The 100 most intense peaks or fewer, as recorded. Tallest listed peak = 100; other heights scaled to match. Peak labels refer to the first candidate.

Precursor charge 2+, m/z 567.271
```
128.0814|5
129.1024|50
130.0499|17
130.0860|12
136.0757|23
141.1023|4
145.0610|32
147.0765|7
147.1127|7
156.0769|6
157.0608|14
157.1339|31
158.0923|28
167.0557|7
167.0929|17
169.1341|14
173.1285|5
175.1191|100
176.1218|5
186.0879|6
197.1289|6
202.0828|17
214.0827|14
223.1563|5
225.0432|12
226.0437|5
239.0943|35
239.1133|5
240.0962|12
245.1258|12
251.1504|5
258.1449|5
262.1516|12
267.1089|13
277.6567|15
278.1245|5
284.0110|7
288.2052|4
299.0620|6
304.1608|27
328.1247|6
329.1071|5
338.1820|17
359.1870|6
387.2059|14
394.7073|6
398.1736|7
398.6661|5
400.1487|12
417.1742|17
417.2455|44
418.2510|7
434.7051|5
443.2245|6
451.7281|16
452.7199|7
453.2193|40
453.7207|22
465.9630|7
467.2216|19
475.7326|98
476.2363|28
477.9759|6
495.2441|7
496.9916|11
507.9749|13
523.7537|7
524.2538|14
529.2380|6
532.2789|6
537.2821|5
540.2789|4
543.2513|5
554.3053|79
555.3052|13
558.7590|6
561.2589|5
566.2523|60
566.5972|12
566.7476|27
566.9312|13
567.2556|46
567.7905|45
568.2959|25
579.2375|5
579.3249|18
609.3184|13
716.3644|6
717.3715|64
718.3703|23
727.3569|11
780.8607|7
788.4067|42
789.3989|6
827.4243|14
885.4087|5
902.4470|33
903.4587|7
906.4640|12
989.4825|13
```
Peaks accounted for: y_1 175.1191, y_2 304.1608, y_3 417.2455, y_4 554.3053, y_5 717.3715, y_5++ 359.1870, y_6 788.4067, y_6++ 394.7073, y_7 902.4470, y_7++ 451.7281, y_8 989.4825, y_8++ 495.2441, y_9++ 523.7537, b_2 145.0610, b_5 417.1742, y_1-NH3 158.0923, y_4-NH3 537.2821, b_3-H2O 214.0827, b_4-H2O 328.1247, b_4-NH3 329.1071, b_5-NH3 400.1487, prec-NH3++ 558.7590, int NA 186.0879, int SN 202.0828, int HI-CO 223.1563, int HI 251.1504, imm Y 136.0757, y_1 iso1 176.1218, y_3 iso1 418.2510, y_4 iso1 555.3052, y_5 iso1 718.3703
Top candidate: SGSNAYHIER [near certain, 99%]
Calculated mass: 1132.5261 Da
Matched intensity: 40%
Bond coverage: 9 of 9
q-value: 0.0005
Specificity: one end was not made by the enzyme
Order not fixed by the main ion series: none

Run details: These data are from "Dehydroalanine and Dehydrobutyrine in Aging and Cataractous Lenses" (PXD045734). Sample organism: Homo sapiens. The sample: material: lens fiber cells; extract: urea-insoluble fraction; lens region: outer nucleus. The proteins underwent trypsin digestion. Fragment spectra were generated by HCD and measured on Q Exactive.